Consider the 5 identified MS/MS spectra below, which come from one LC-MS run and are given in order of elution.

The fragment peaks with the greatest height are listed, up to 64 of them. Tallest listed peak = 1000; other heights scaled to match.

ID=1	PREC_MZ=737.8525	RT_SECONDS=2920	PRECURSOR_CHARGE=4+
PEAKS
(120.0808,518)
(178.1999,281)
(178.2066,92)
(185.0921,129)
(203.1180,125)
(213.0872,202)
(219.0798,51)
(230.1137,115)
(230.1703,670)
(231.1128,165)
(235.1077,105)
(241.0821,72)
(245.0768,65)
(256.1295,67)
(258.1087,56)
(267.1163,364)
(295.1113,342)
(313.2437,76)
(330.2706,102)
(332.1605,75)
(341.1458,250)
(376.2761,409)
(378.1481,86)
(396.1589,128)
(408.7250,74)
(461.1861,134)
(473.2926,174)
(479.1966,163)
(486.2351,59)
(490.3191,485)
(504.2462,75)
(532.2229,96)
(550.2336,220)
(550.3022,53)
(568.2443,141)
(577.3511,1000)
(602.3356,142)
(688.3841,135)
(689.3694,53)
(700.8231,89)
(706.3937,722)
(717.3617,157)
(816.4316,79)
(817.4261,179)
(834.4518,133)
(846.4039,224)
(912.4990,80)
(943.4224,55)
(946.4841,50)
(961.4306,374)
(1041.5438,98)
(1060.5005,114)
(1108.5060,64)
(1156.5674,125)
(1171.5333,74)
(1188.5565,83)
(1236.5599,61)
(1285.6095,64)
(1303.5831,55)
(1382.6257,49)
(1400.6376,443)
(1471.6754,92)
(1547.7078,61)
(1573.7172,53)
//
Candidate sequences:
1) M(ox)FTTAPDQVDK(tmt)EDEDFQESNK(tmt) [90%]
Modified residues: oxidation on M1, a TMT 6/10/11-plex tag on K11 and a TMT 6/10/11-plex tag on K21; Theoretical neutral mass: 2947.3799 Da; Mass error: +0.3 ppm; Species: Mus musculus
Ion assignments: 376.28 is y1 | 490.32 is y2 | 577.35 is y3 | 706.39 is y4 | 834.45 is y5 | 295.11 is b2 | 396.16 is b3 | 568.24 is b5 | 473.29 is y2-NH3 | 688.38 is y4-H2O | 689.37 is y4-NH3 | 817.43 is y5-NH3 | 408.73 is y5-H2O++ | 231.11 is b2-CH4SO | 332.16 is b3-CH4SO | 378.15 is b3-H2O | 479.20 is b4-H2O | 504.25 is b5-CH4SO | 550.23 is b5-H2O | 267.12 is a2 | 185.09 is internal PD-CO | 213.09 is internal PD | 230.11 is internal QE-CO | 245.08 is internal ED | 258.11 is internal QE | 341.15 is internal PDQ | 602.34 is internal DK(tmt)E | 717.36 is internal DK(tmt)ED | 912.50 is internal PDQVDK(tmt) | 120.08 is immonium F | 230.17 is tag ion

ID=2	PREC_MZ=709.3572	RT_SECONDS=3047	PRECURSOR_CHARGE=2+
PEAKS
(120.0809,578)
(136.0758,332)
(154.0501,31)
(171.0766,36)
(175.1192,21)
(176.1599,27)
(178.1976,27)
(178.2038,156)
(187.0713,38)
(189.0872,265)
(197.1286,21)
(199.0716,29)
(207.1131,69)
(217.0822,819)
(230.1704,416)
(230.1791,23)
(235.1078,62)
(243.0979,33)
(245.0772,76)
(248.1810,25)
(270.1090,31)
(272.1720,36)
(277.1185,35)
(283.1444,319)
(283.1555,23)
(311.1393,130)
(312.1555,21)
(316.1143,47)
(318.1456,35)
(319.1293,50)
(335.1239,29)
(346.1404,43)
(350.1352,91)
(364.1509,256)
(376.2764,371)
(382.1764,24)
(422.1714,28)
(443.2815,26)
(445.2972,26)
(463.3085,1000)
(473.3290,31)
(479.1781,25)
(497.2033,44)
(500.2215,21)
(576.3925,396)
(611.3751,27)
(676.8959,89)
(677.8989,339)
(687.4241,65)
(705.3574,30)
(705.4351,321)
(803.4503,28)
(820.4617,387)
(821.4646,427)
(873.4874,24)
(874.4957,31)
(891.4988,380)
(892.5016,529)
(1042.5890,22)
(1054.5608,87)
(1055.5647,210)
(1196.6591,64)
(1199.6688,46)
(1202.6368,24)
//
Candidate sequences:
1) SEFYADEISK(tmt) [99%]
Modified residues: a TMT 6/10/11-plex tag on K10; Theoretical neutral mass: 1416.6976 Da; Mass error: +1.6 ppm
Ion assignments: 376.28 is y1 | 463.31 is y2 | 576.39 is y3 | 705.44 is y4 | 820.46 is y5 | 891.50 is y6 | 1054.56 is y7 | 217.08 is b2 | 364.15 is b3 | 445.30 is y2-H2O | 687.42 is y4-H2O | 873.49 is y6-H2O | 199.07 is b2-H2O | 346.14 is b3-H2O | 189.09 is a2 | 187.07 is internal AD | 207.11 is internal YA-CO | 235.11 is internal YA | 245.08 is internal DE | 277.12 is internal EF | 283.14 is internal FY-CO | 311.14 is internal FY | 316.11 is internal ADE | 350.14 is internal YAD | 382.18 is internal FYA | 479.18 is internal YADE | 497.20 is internal FYAD | 120.08 is immonium F | 136.08 is immonium Y | 230.17 is tag ion

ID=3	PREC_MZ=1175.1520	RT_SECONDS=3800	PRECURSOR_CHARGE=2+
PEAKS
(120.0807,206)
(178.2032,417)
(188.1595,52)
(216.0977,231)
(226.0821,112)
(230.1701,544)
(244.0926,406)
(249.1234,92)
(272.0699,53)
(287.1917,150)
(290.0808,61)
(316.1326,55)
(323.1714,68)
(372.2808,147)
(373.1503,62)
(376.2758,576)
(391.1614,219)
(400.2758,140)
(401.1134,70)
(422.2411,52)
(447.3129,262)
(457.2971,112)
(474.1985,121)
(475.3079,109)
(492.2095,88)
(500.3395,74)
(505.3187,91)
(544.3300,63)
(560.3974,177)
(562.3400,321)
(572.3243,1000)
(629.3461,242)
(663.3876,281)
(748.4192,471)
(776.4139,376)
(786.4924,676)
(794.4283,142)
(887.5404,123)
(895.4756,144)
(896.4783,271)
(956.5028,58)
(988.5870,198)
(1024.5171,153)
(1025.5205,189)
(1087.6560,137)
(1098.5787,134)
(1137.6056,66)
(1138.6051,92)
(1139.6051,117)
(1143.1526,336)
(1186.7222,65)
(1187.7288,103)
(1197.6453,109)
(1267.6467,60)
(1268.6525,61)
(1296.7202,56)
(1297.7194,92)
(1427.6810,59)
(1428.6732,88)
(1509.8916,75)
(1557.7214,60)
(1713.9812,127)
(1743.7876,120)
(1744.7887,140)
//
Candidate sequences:
1) (tmt)-GIGN(deam)GFPM(ox)AAVVTTPEIAK(tmt) via the M+1 peak [90%]
Modified residues: a TMT 6/10/11-plex tag on the N-terminus, deamidation on N4, oxidation on M8 and a TMT 6/10/11-plex tag on K19; Theoretical neutral mass: 2347.2863 Da; Species: Mus musculus
Ion assignments: 376.28 is y1 | 447.31 is y2 | 560.40 is y3 | 786.49 is y5 | 887.54 is y6 | 988.59 is y7 | 1087.66 is y8 | 1186.72 is y9 | 287.19 is b1 | 400.28 is b2 | 457.30 is b3 | 572.32 is b4 | 629.35 is b5 | 776.41 is b6 | 956.50 is b8-CH4SO | 1098.58 is b10-CH4SO | 1197.65 is b11-CH4SO | 1296.72 is b12-CH4SO | 372.28 is a2 | 544.33 is a4 | 748.42 is a6 | 316.13 is internal PM(ox)A | 120.08 is immonium F | 230.17 is tag ion | 1187.73 is y9 isotope | 1297.72 is b12-CH4SO isotope

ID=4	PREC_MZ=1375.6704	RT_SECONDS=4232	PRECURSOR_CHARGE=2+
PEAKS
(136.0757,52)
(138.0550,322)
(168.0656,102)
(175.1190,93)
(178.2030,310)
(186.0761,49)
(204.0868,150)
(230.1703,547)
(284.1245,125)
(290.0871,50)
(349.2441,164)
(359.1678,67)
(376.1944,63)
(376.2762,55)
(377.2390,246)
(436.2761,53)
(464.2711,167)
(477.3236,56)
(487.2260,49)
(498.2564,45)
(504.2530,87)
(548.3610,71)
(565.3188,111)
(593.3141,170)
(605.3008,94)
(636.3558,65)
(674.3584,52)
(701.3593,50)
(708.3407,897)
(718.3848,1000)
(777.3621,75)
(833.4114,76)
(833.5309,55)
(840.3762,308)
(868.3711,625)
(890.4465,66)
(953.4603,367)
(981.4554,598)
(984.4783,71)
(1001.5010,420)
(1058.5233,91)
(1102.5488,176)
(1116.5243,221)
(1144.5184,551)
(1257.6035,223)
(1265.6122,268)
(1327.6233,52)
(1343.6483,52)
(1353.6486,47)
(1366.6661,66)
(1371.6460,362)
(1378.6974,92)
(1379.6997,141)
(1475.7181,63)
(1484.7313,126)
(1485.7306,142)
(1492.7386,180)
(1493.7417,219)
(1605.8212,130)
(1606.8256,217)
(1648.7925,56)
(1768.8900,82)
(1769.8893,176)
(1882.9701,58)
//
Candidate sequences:
1) (tmt)-FSEDC(cam)LYLNIYTPADLTQNSR via the M+1 peak [99%]
Modified residues: a TMT 6/10/11-plex tag on the N-terminus and carbamidomethylation on C5; Theoretical neutral mass: 2748.3268 Da; Species: Mus musculus
Ion assignments: 175.12 is y1 | 376.19 is y3 | 504.25 is y4 | 605.30 is y5 | 718.38 is y6 | 833.41 is y7 | 1001.50 is y9 | 1102.55 is y10 | 1265.61 is y11 | 1378.70 is y12 | 1492.74 is y13 | 1605.82 is y14 | 1768.89 is y15 | 377.24 is b1 | 464.27 is b2 | 593.31 is b3 | 708.34 is b4 | 868.37 is b5 | 981.46 is b6 | 1144.52 is b7 | 1257.60 is b8 | 1371.65 is b9 | 1484.73 is b10 | 359.17 is y3-NH3 | 487.23 is y4-NH3 | 701.36 is y6-NH3 | 984.48 is y9-NH3 | 1475.72 is y13-NH3 | 349.24 is a1 | 436.28 is a2 | 565.32 is a3 | 840.38 is a5 | 953.46 is a6 | 1116.52 is a7 | 1343.65 is a9 | 1366.67 is p-NH3++ | 284.12 is internal PAD | 498.26 is internal PADLT | 136.08 is immonium Y | 230.17 is tag ion | 1379.70 is y12 isotope | 1485.73 is b10 isotope | 1493.74 is y13 isotope | 1606.83 is y14 isotope | 1769.89 is y15 isotope

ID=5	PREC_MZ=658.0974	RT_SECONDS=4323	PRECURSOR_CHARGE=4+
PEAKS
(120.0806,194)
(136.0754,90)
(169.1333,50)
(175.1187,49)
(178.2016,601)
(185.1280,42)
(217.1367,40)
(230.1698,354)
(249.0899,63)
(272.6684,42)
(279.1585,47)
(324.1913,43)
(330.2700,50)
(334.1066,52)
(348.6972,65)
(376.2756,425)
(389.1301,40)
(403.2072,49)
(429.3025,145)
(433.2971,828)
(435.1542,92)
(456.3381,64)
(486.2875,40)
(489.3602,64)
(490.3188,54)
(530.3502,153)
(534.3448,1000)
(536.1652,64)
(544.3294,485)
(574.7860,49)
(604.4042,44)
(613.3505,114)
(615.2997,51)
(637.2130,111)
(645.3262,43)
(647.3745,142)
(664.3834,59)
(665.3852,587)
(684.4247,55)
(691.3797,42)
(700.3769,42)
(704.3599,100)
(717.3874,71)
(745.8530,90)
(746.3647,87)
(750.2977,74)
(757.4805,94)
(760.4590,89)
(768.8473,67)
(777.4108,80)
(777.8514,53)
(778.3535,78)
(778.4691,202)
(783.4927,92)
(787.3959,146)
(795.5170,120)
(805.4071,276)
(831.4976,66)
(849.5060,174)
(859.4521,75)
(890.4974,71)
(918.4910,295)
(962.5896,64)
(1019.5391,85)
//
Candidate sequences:
1) K(tmt)ADC(cam)TITM(ox)ADSDLLALMTGK(tmt) [95%]
Modified residues: a TMT 6/10/11-plex tag on K1, carbamidomethylation on C4, oxidation on M8 and a TMT 6/10/11-plex tag on K20; Theoretical neutral mass: 2628.3578 Da; Mass error: +1.0 ppm; Species: Mus musculus
Ion assignments: 376.28 is y1 | 433.30 is y2 | 534.34 is y3 | 665.39 is y4 | 778.47 is y5 | 849.51 is y6 | 962.59 is y7 | 429.30 is b2 | 544.33 is b3 | 272.67 is b3++ | 704.36 is b4 | 805.41 is b5 | 403.21 is b5++ | 918.49 is b6 | 1019.54 is b7 | 777.85 is b12++ | 647.37 is y4-H2O | 324.19 is y4-H2O++ | 760.46 is y5-H2O | 831.50 is y6-H2O | 787.40 is b5-H2O | 574.79 is b8-H2O++ | 768.85 is b12-H2O++ | 330.27 is a1 | 777.41 is a5 | 890.50 is a6 | 185.13 is internal LA | 249.09 is internal TM(ox) | 334.11 is internal M(ox)AD | 389.13 is internal ADSD | 435.15 is internal TM(ox)AD | 230.17 is tag ion | 778.35 is b12++ isotope

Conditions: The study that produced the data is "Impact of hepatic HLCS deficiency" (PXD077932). In terms of species, the sample is from Mus musculus. Conditions of this sample: run type: fraction series; material: liver; genotype: Hlcs floxed; time: 24 h fasted; tmt mix: eGFP-injected control and iCre-injected Hlcs liver knockout; fraction: 5. Proteins were proteolysed with trypsin. Recorded with HCD fragmentation (instrument: Orbitrap Fusion Lumos).